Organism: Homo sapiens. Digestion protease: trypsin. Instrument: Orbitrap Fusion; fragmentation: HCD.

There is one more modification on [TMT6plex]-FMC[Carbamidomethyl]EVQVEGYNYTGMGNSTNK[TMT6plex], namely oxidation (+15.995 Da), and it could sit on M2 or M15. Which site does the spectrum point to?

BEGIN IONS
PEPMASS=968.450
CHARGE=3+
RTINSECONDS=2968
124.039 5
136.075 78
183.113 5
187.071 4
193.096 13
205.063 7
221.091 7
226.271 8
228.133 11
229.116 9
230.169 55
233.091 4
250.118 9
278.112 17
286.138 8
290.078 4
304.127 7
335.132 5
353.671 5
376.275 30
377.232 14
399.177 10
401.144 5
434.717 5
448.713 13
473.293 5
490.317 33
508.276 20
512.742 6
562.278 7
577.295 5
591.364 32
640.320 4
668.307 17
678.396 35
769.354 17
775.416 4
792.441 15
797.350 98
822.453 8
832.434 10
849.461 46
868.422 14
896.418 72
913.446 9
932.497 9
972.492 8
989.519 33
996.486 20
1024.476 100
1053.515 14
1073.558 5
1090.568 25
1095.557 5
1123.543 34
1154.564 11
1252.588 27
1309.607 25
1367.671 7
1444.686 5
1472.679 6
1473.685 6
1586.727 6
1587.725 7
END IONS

The ions b4 at 797.350, b5 at 896.418 and b6 at 1024.476 fit M15 and not M2. Site = M15; peptide = [TMT6plex]-FMC[Carbamidomethyl]EVQVEGYNYTGM[Oxidation]GNSTNK[TMT6plex].

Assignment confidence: secure, 99%
Labelled peaks: 136.075 [imm. Y], 187.071 [int EG], 193.096 [int GY-CO], 205.063 [int GM[Oxidation]], 221.091 [int GY], 228.133 [int VQ], 229.116 [int EV], 230.169 [tag ion], 250.118 [int YN-CO], 278.112 [int YN], 286.138 [int VEG], 290.078 [int C[Carbamidomethyl]E], 335.132 [int GYN], 376.275 [y1], 473.293 [y2-NH3], 490.317 [y2], 508.276 [b2], 591.364 [y3], 668.307 [b3], 678.396 [y4], 769.354 [a4], 775.416 [y5-NH3], 792.441 [y5], 797.350 [b4], 832.434 [y6-NH3], 849.461 [y6], 868.422 [a5], 896.418 [b5], 932.497 [y7-CH4SO], 989.519 [y8-CH4SO], 996.486 [y7], 1024.476 [b6], 1053.515 [y8], 1090.568 [y9-CH4SO], 1123.543 [b7], 1154.564 [y9], 1252.588 [b8], 1309.607 [b9], 1367.671 [y11-CH4SO], 1472.679 [b10], 1473.685 [b10 isotope]